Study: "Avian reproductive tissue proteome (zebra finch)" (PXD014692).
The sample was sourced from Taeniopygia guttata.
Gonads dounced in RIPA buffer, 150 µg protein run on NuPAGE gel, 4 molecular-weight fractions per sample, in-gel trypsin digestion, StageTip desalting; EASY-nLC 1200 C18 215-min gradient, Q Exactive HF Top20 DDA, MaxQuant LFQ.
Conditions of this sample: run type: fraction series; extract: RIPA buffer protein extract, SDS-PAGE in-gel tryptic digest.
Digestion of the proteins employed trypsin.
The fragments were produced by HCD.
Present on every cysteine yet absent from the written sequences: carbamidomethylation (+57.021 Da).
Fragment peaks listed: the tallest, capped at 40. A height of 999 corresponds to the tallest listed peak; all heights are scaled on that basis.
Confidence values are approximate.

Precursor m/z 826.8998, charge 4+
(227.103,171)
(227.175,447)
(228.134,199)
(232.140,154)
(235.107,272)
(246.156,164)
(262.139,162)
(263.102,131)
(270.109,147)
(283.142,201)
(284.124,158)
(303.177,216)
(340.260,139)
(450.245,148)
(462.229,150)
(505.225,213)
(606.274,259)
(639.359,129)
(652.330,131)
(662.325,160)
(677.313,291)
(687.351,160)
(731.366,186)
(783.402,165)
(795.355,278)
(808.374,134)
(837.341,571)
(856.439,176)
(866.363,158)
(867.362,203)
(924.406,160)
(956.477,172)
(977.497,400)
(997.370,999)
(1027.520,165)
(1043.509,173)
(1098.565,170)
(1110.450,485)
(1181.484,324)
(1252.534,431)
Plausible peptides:
1) ILQHFSTESKPICAVGQGVAALCCATNEDK, 0.99
Modifications: only the fixed ones
Formula: C139H226N40O47S3
Intensity explained: 60%
Bond coverage: 15 of 29
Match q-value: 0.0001
Source protein: Glutamine amidotransferase-like class 1 domain-containing protein 1 (GATD1, H0ZBT8)
Organism: Taeniopygia guttata
Stretches of unproven order: Q3-F5, S6-E8, K10-V15, G16-G18, N27-E28, D29-K30
Explained peaks:
(227.103,171) <unknown>
(227.175,447) <b2>
(228.134,199) <AVG internal>
(232.140,154) <unknown>
(235.107,272) <FS internal>
(246.156,164) <unknown>
(262.139,162) <y2>
(263.102,131) <unknown>
(270.109,147) <unknown>
(283.142,201) <unknown>
(284.124,158) <unknown>
(303.177,216) <unknown>
(340.260,139) <unknown>
(450.245,148) <unknown>
(462.229,150) <unknown>
(505.225,213) <y4>
(606.274,259) <y5>
(639.359,129) <b5>
(652.330,131) <unknown>
(662.325,160) <unknown>
(677.313,291) <y6>
(687.351,160) <unknown>
(731.366,186) <unknown>
(783.402,165) <unknown>
(795.355,278) <unknown>
(808.374,134) <unknown>
(837.341,571) <y7>
(856.439,176) <b15^2+>
(866.363,158) <unknown>
(867.362,203) <unknown>
(924.406,160) <unknown>
(956.477,172) <b8>
(977.497,400) <b18^2+>
(997.370,999) <y8>
(1027.520,165) <unknown>
(1043.509,173) <b9>
(1098.565,170) <unknown>
(1110.450,485) <y9>
(1181.484,324) <y10>
(1252.534,431) <y11>